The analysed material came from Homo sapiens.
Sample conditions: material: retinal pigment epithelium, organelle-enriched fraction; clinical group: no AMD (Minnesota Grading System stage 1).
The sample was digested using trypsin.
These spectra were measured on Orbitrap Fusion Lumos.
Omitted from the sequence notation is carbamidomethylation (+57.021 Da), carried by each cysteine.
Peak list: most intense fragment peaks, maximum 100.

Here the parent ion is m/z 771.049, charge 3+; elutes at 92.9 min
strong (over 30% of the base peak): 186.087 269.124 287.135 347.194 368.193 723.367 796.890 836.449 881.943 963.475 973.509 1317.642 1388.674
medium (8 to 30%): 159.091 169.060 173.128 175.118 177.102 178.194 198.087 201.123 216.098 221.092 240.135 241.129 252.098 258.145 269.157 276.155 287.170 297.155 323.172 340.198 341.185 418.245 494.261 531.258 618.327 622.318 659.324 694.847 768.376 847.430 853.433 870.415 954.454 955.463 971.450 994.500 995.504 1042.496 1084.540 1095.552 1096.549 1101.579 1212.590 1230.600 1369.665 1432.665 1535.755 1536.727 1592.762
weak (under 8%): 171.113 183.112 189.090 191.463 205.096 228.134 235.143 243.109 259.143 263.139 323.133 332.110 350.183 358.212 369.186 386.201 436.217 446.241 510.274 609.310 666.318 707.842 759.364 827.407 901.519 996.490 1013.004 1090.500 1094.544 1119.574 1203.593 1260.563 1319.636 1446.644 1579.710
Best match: ANTVYGLGFASEQHLTQFAEK, probability 99%
Modifications: none; Chemical formula: C104H155N27O33; Calculated monoisotopic mass: 2310.1281 Da; Matched intensity: 70%; Backbone bonds with an ion: 18 of 20; Protein match: Homer protein homolog 3 (HOMER3, Q9NSC5); Observed mass: 2310.125 Da; Order not fixed by the main ion series: A1-N2, E20-K21
Peak annotations:
169.060,b2-NH3
171.113,int GL
173.128,int TV-CO
177.102,int GF-CO
183.112,int TV-H2O
186.087,b2
198.087,int NT-H2O
201.123,int TV
205.096,int GF
216.098,int NT
221.092,int YG
228.134,int GLG
235.143,int VY-CO
258.145,y2-H2O
259.143,a3
263.139,int VY
269.124,b3-H2O
276.155,y2
287.135,b3
347.194,y3
368.193,b4-H2O
386.201,b4
494.261,y4
531.258,b5-H2O
622.318,y5
659.324,y11 2+
694.847,y12 2+
723.367,y6
759.364,b8-NH3
768.376,y13 2+
796.890,y14 2+
836.449,y7
853.433,y15 2+
881.943,y16 2+
954.454,y17-H2O 2+
963.475,y17 2+
973.509,y8
994.500,b10
995.504,b10 M+1
1013.004,y18 2+
1084.540,y9-NH3
1101.579,y9
1212.590,y10-H2O
1230.600,y10
1317.642,y11
1388.674,y12
1535.755,y13
1592.762,y14